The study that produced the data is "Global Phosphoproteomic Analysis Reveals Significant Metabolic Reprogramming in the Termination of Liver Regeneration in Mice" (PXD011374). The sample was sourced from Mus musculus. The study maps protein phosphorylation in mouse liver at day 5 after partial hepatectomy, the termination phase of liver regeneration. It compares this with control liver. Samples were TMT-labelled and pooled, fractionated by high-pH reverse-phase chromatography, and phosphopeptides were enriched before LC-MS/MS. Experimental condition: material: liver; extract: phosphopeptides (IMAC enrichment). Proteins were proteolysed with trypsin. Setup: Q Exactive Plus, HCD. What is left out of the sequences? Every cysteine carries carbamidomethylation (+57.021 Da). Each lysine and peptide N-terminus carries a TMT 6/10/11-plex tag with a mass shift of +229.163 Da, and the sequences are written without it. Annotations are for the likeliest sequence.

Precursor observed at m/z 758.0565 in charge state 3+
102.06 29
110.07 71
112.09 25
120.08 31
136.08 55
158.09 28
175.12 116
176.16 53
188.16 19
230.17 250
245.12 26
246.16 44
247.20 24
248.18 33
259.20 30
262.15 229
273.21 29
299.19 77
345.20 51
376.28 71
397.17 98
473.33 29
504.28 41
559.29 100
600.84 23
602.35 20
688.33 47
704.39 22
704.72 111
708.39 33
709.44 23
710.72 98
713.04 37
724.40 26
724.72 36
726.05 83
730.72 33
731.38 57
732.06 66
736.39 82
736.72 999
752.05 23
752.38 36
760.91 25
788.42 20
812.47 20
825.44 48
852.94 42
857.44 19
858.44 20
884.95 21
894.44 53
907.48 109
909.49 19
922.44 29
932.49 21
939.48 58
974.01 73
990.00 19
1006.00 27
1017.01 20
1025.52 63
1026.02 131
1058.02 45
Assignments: 175.12 -> y1, 262.15 -> y2, 504.28 -> y4, 602.35 -> y8^2+, 857.44 -> y12^2+, 345.20 -> b1, 559.29 -> b3, 688.33 -> b4, 922.44 -> b6, 884.95 -> b11^2+, 1006.00 -> b13^2+, 158.09 -> y1-NH3, 245.12 -> y2-NH3, 825.44 -> y12-CH4SO^2+, 932.49 -> b12-H2O^2+, 894.44 -> a6, 736.72 -> precursor-CH4SO^3+, 752.05 -> precursor-H2O^3+, 752.38 -> precursor-NH3^3+, 102.06 -> Imm-E, 112.09 -> Imm-R-NH3, 136.08 -> Imm-Y, 230.17 -> whole tag
Proposed peptides:
  DVDEAYM(+15.99)NKVELESR: 0.99
Elemental formula: C91[13C]8H160N22[15N]2O34S | Precursor error: +0.8 ppm | Intensity explained: 53% | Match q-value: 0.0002 | Organism: Mus musculus | Neutral mass: 2271.148 Da | Stretches of unproven order: V2-D3, A5-Y6, N8-E11, L12-E13